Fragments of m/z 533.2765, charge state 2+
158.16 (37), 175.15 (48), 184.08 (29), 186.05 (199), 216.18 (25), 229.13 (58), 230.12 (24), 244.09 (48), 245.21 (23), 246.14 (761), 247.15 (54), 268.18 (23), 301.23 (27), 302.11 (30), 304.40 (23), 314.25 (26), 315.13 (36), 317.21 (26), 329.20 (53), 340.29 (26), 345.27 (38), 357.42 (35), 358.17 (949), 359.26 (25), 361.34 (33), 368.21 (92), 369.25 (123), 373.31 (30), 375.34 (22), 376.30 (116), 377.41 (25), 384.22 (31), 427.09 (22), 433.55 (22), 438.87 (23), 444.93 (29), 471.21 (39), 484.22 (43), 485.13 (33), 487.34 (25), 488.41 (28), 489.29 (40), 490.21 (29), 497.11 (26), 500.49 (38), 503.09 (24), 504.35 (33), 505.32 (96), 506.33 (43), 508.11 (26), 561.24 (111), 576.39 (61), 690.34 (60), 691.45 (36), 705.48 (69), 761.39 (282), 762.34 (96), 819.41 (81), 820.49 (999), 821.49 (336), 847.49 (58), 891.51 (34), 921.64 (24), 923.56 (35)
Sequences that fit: {"[iTRAQ8plex]-AEAEDAR": "near certain, 99%"}
Mods: an iTRAQ 8-plex tag on the N-terminus; Formula: C36[13C]7H72N13[15N]O17; Calculated monoisotopic mass: 1064.5405 Da; Precursor error: -1.9 ppm; Share of listed intensity explained: 49%; Cleavages seen: 6 of 6; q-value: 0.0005; Observed mass: 1064.538 Da; Order not shown by the fragments: none
Assignments: 158.16 -> y1-NH3 | 175.15 -> y1 | 229.13 -> y2-NH3 | 246.14 -> y2 | 361.34 -> y3 | 376.30 -> b1 | 377.41 -> b1+i | 487.34 -> b2-H2O | 505.32 -> b2 | 506.33 -> b2+i | 561.24 -> y5 | 576.39 -> b3 | 690.34 -> y6 | 705.48 -> b4 | 820.49 -> b5 | 821.49 -> b5+i | 891.51 -> b6

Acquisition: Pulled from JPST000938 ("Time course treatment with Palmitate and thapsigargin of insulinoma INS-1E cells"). Organism: Rattus rattus. Sample details: material: INS-1E insulinoma cells; strain: INS-1E. The proteins were cleaved with trypsin. The mass spectrometer used was LTQ Orbitrap Velos, with CID as the fragmentation method. Fragment masses are of low resolution, good to about 0.5 m/z.